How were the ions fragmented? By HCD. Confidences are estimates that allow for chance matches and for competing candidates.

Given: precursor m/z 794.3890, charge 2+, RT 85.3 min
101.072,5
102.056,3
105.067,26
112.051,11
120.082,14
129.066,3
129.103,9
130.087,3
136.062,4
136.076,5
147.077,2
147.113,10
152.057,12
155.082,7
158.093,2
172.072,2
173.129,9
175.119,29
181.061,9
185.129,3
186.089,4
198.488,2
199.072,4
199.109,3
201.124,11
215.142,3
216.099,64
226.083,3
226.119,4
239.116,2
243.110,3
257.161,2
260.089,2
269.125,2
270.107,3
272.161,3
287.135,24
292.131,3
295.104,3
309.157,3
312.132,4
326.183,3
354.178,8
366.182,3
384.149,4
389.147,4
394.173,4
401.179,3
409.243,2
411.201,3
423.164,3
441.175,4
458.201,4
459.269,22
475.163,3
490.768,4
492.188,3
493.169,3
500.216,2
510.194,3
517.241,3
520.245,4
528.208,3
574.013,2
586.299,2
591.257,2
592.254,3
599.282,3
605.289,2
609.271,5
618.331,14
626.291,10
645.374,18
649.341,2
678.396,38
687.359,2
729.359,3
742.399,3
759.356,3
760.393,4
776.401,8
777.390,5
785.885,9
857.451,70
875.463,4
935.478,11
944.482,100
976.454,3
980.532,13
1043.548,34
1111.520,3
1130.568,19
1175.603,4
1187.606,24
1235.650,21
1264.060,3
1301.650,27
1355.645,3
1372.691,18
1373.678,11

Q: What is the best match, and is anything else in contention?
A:
* SQANGSVSPDSVGGGLR (prob. 0.99)

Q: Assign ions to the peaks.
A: y1 at 175.12, y5 at 459.27, y7 at 645.37, y8 at 760.39, y9 at 857.45, y10 at 944.48, y11 at 1043.55, y13 at 1187.61, y14 at 1301.65, y15 at 1372.69, b2 at 216.10, b3 at 287.14, b4 at 401.18, b5 at 458.20, y1-NH3 at 158.09, b2-NH3 at 199.07, b3-H2O at 269.13, b3-NH3 at 270.11, b4-NH3 at 384.15, b5-NH3 at 441.18, b6-NH3 at 528.21, b7-H2O at 626.29, precursor-NH3^2 at 785.89, int. NG at 172.07, int. AN at 186.09, int. ANG at 243.11, Imm-Q at 101.07
Likely also present: GPAGAPGTPGPQGIAGQR (2+), giving b2 at 155.08, b3 at 226.12, b5 at 354.18, y10 at 980.53, y13 at 1235.65